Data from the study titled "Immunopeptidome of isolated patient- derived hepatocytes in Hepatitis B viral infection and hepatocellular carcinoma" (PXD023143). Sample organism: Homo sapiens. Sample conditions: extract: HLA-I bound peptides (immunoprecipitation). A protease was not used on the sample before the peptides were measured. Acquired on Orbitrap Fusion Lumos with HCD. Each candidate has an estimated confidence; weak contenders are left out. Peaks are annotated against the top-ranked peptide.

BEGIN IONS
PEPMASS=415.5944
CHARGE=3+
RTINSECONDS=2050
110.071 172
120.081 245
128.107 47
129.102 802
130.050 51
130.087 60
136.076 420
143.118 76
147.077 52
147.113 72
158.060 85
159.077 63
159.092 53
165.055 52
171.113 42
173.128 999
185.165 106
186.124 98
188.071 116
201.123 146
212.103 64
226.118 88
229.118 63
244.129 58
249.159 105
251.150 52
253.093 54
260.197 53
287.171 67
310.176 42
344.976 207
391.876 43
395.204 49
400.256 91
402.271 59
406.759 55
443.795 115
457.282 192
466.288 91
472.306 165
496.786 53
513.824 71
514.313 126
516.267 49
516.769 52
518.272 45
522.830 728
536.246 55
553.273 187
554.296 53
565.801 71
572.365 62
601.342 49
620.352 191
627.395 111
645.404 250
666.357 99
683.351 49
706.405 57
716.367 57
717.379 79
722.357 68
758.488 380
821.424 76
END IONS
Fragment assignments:
m/z 260.197: y2
m/z 645.404: y5
m/z 758.488: y6
m/z 443.795: y7^2
m/z 472.306: y8^2
m/z 522.830: y9^2
m/z 572.365: y10^2
m/z 201.123: b2
m/z 627.395: y5-H2O
m/z 513.824: y9-H2O^2
m/z 514.313: y9-NH3^2
m/z 173.128: a2
m/z 287.171: internal TGK
m/z 400.256: internal TGKI
ID: TVTGKIQRTKL - 99%
Modifications: none
Chemical formula: C54H101N17O16
Calculated mass: 1243.7612 Da
Protein: Acyl-coenzyme A synthetase ACSM2B, mitochondrial (ACSM2B, Q68CK6)
Residues: 553-563
Protein's organism: Homo sapiens
Neutral mass: 1243.761 Da
Order not fixed by the main ion series: Q7-T9, K10-L11